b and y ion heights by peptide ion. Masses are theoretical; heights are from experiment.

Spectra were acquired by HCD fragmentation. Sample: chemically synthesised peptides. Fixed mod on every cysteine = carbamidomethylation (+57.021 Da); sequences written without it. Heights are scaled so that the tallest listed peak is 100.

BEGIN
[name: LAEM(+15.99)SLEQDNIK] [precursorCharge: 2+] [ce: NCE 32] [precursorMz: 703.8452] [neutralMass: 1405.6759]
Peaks
946.484 ... 100 y8
746.368 ... 99 y6
185.128 ... 87 b2
617.325 ... 54 y5
314.171 ... 45 b3
859.452 ... 44 y7
489.267 ... 37 y4
374.240 ... 31 y3
147.113 ... 29 y1
1093.519 ... 25 y9
1222.562 ... 14 y10
260.197 ... 13 y2
461.206 ... 13 b4
547.263 ... 12 y9^2
548.238 ... 8 b5
1293.599 ... 7 y11
611.785 ... 5 y10^2
647.303 ... 3 y11^2
661.323 ... 3 b6
430.230 ... 2 y7^2
790.365 ... 2 b7
1033.451 ... 2 b9
1147.494 ... 2 b10
473.746 ... 1 y8^2
END

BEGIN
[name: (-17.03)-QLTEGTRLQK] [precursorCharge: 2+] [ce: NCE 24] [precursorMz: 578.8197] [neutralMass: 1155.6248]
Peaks
466.762 ... 100 y8^2
702.426 ... 95 y6
147.113 ... 79 y1
1010.527 ... 79 b9
326.171 ... 58 b3
351.716 ... 53 y6^2
882.468 ... 39 b8
416.238 ... 38 y7^2
769.384 ... 26 b7
831.468 ... 23 y7
544.357 ... 21 y4
275.171 ... 19 y2
388.255 ... 19 y3
645.404 ... 19 y5
455.214 ... 12 b4
225.123 ... 7 b2
512.235 ... 7 b5
385.196 ... 6 b7^2
505.767 ... 6 b9^2
613.283 ... 6 b6
441.738 ... 5 b8^2
523.304 ... 5 y9^2
932.516 ... 5 y8
END

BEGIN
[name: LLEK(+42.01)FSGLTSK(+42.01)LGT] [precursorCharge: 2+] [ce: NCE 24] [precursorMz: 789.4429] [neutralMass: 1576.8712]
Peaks
1031.577 ... 100 b9
930.529 ... 75 b8
1288.715 ... 64 b11
673.392 ... 62 b5
526.324 ... 55 b4
290.171 ... 40 y3
644.861 ... 31 b11^2
760.424 ... 31 b6
648.356 ... 28 y6
227.175 ... 27 b2
701.403 ... 27 b12^2
1118.609 ... 27 b10
905.494 ... 22 y9
177.087 ... 21 y2
460.277 ... 21 y4
547.309 ... 19 y5
729.914 ... 19 b13^2
817.445 ... 19 b7
1401.799 ... 18 b12
356.218 ... 17 b3
516.292 ... 13 b9^2
818.462 ... 13 y8
1052.562 ... 11 y10
120.066 ... 9 y1
1222.668 ... 4 y11
END

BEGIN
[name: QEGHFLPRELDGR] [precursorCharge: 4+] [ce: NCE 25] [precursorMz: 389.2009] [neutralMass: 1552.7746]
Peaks
421.728 ... 100 y7^2
551.804 ... 31 y9^2
232.140 ... 27 y2
432.898 ... 23 y11^3
478.270 ... 19 y8^2
413.891 ... 8 y10^3
475.913 ... 7 y12^3
347.167 ... 5 y3
281.487 ... 3 y7^3
373.201 ... 2 y6^2
589.294 ... 2 y5
175.119 ... 1 y1
452.189 ... 1 b4
460.251 ... 1 y4
599.257 ... 1 b5
648.844 ... 1 y11^2
END

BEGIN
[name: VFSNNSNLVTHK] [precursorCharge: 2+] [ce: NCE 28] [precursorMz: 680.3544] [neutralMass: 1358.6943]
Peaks
1113.565 ... 100 y10
557.286 ... 70 y10^2
630.820 ... 56 y11^2
247.144 ... 49 b2
385.219 ... 45 y3
798.447 ... 26 y7
912.490 ... 24 y8
284.172 ... 20 y2
1026.533 ... 20 y9
484.288 ... 19 y4
711.415 ... 13 y6
147.113 ... 12 y1
513.770 ... 12 y9^2
334.176 ... 10 b3
597.372 ... 9 y5
562.262 ... 7 b5
1260.633 ... 5 y11
876.421 ... 4 b8
448.219 ... 3 b4
456.749 ... 3 y8^2
607.302 ... 2 b11^2
649.294 ... 2 b6
975.489 ... 2 b9
1213.596 ... 2 b11
END

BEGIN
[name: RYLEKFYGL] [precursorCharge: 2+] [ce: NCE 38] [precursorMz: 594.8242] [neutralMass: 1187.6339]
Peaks
690.393 ... 100 b5
562.298 ... 82 b4
419.235 ... 37 b6^2
837.462 ... 32 b6
189.123 ... 25 y2
433.256 ... 20 b3
132.102 ... 19 y1
500.766 ... 8 b7^2
320.172 ... 7 b2
1000.525 ... 4 b7
1057.547 ... 4 b8
529.277 ... 3 b8^2
END

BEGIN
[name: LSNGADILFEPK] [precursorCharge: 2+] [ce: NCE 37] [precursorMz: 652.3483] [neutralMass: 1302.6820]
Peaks
244.166 ... 100 y2
633.361 ... 25 y5
520.277 ... 24 y4
201.123 ... 18 b2
861.472 ... 16 y7
746.445 ... 13 y6
989.530 ... 12 y9
147.113 ... 10 y1
373.208 ... 9 y3
1190.605 ... 6 y11
932.509 ... 5 y8
1103.573 ... 5 y10
558.252 ... 4 b6
443.225 ... 3 b5
372.188 ... 2 b4
671.336 ... 2 b7
315.166 ... 1 b3
END

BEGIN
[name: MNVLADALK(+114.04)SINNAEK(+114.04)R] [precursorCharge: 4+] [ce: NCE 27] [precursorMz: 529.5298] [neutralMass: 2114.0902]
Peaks
644.342 ... 100 y9^2
546.299 ... 89 y3
246.091 ... 71 b2
829.434 ... 68 y13^2
345.159 ... 41 b3
885.977 ... 39 y14^2
793.916 ... 36 y12^2
617.337 ... 34 y4
700.884 ... 33 y10^2
417.257 ... 29 y2
523.273 ... 27 y8^2
845.422 ... 25 y6
731.379 ... 23 y5
736.402 ... 23 y11^2
715.344 ... 22 b7
458.243 ... 14 b4
590.987 ... 14 y14^3
423.215 ... 12 y6^2
553.292 ... 12 y13^3
1045.538 ... 12 y8
785.406 ... 11 b14^2
828.428 ... 11 b8
175.119 ... 10 y1
624.010 ... 10 y15^3
491.271 ... 9 y11^3
692.866 ... 9 b12^2
309.172 ... 8 y4^2
366.193 ... 8 y5^2
429.897 ... 8 y9^3
479.757 ... 6 y7^2
529.613 ... 6 y12^3
662.024 ... 6 y16^3
958.506 ... 5 y7
467.592 ... 4 y10^3
579.303 ... 4 b10^2
749.888 ... 4 b13^2
535.787 ... 2 b9^2
1070.566 ... 2 b9
209.132 ... 1 y2^2
273.653 ... 1 y3^2
935.511 ... 1 y15^2
1287.676 ... 1 y9
END

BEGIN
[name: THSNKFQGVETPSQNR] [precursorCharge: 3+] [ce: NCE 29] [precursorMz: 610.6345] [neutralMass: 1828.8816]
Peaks
601.305 ... 100 y5
796.395 ... 52 y14^2
831.396 ... 51 y7
239.114 ... 48 b2
702.353 ... 39 y6
987.485 ... 27 y9
301.156 ... 20 y5^2
500.254 ... 14 b9^2
564.775 ... 12 b10^2
504.252 ... 9 y4
615.299 ... 9 b11^2
351.680 ... 7 y6^2
695.857 ... 6 y12^2
752.879 ... 6 y13^2
930.464 ... 6 y8
1262.612 ... 6 y11
422.209 ... 5 b7^2
843.411 ... 5 b7
1115.544 ... 5 y10
326.146 ... 4 b3
417.220 ... 4 y3
450.720 ... 4 b8^2
568.284 ... 4 b5
715.352 ... 4 b6
999.501 ... 4 b9
175.119 ... 3 y1
289.162 ... 3 y2
440.189 ... 3 b4
558.276 ... 3 y10^2
900.432 ... 3 b8
1128.543 ... 3 b10
707.341 ... 2 b13^2
END

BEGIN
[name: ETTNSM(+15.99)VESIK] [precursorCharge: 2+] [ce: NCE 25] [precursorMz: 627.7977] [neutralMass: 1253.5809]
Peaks
347.229 ... 100 y3
809.407 ... 99 y7
512.753 ... 85 y9^2
147.113 ... 77 y1
476.271 ... 74 y4
575.340 ... 58 y5
1024.498 ... 57 y9
923.450 ... 52 y8
722.375 ... 40 y6
231.098 ... 37 b2
260.197 ... 25 y2
462.229 ... 23 y8^2
563.276 ... 20 y10^2
332.145 ... 5 b3
446.188 ... 5 b4
405.207 ... 4 y7^2
533.220 ... 4 b5
908.367 ... 4 b8
779.324 ... 3 b7
680.256 ... 2 b6
1108.483 ... 2 b10
1125.546 ... 2 y10
995.399 ... 1 b9
END

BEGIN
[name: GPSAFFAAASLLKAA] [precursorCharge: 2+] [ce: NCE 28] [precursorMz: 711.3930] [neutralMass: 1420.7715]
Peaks
1109.635 ... 100 y11
962.567 ... 75 y10
313.151 ... 70 b4
289.187 ... 62 y3
815.499 ... 54 y9
460.219 ... 51 b5
666.869 ... 40 b14^2
1133.599 ... 37 b12
242.114 ... 31 b3
744.461 ... 31 y8
402.271 ... 27 y4
607.287 ... 23 b6
155.081 ... 22 b2
602.387 ... 19 y6
673.424 ... 17 y7
678.325 ... 15 b7
1267.704 ... 14 y13
682.882 ... 12 y14^2
1180.672 ... 12 y12
161.092 ... 11 y2
515.355 ... 11 y5
820.399 ... 11 b9
749.362 ... 10 b8
907.431 ... 8 b10
631.351 ... 6 b13^2
1261.694 ... 4 b13
END